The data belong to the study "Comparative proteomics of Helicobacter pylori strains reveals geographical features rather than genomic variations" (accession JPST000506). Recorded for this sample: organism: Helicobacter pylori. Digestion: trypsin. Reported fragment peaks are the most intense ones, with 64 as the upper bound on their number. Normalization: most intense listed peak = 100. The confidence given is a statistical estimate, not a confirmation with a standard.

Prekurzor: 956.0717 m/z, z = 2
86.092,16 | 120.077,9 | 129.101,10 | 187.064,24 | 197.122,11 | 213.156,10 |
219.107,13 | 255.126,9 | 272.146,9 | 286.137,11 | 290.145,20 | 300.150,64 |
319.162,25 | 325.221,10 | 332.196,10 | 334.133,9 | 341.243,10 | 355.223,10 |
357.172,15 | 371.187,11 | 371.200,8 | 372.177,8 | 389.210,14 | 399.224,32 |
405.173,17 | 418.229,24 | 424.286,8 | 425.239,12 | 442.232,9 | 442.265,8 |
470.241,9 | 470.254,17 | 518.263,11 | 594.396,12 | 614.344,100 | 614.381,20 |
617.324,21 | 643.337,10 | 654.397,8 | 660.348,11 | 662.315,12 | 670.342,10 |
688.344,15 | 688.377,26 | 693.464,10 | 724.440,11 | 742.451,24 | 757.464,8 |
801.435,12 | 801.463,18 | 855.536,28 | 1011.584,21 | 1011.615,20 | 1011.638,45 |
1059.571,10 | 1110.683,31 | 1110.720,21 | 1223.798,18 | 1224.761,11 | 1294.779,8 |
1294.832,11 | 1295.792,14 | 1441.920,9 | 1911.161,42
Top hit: DALVAFALVGVLKPVVGDK (prob. 0.99)
Modified residues: none; Elemental formula: C90H151N21O24; Monoisotopic mass: 1910.1241 Da; Intensity explained: 45%; Cleavages seen: 12 of 18; Measured neutral mass: 1910.129 Da; Order not shown by the fragments: D1-L3, G10-V11, P14-V15, G17-K19
Identified fragments:
  614.34 y6
  300.15 b3
  399.22 b4
  1110.68 y11
  855.54 y8
  688.38 b7
  319.16 y3
  742.45 y7
  418.23 y4
  617.32 b6
  1011.62 y10
  801.46 b8
  470.25 b5
  1294.83 y13
  724.44 y7-H2O
  332.20 internal FAL
  325.22 internal KPV
  129.10 y1-H2O
  442.27 a5